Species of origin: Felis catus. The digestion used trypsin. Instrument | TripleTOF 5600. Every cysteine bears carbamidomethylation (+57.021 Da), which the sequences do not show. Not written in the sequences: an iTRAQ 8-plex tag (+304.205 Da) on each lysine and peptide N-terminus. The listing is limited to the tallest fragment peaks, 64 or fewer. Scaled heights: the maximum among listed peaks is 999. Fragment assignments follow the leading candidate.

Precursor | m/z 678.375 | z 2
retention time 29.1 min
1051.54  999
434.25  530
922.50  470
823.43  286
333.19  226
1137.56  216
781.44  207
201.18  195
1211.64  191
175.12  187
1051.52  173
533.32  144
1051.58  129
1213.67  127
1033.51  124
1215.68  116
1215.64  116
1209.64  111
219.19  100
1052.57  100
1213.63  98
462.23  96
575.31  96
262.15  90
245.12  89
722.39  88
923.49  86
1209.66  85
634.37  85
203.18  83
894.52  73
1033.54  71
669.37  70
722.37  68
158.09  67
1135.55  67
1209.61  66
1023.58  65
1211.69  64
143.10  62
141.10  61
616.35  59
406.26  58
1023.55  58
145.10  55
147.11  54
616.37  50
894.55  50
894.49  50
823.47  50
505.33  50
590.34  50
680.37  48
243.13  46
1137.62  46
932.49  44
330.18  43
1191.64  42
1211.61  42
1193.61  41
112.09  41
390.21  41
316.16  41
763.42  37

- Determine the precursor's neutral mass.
  With 1.00728 as the proton mass, (m/z − 1.00728) × 2 = 1354.735 Da.

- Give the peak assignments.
  175.12 y1 +R
262.15 y2 +S
333.19 y3 +A
462.23 y4 +E
575.31 y5 +L
722.39 y6 +F
823.43 y7 +T
922.50 y8 +V
434.25 b1 +E
533.32 b2 +V
634.37 b3 +T
781.44 b4 +F
894.52 b5 +L
1023.58 b6 +E
158.09 y1-17
245.12 y2-17
316.16 y3-17
616.37 b3-18
763.42 b4-18
406.26 a1
505.33 a2
669.37 precursor-18(2+)
243.13 int(LE)
390.21 int(FLE)
112.09 imm. R-17

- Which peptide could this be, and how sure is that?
  EVTFLEASR (prob. 99%)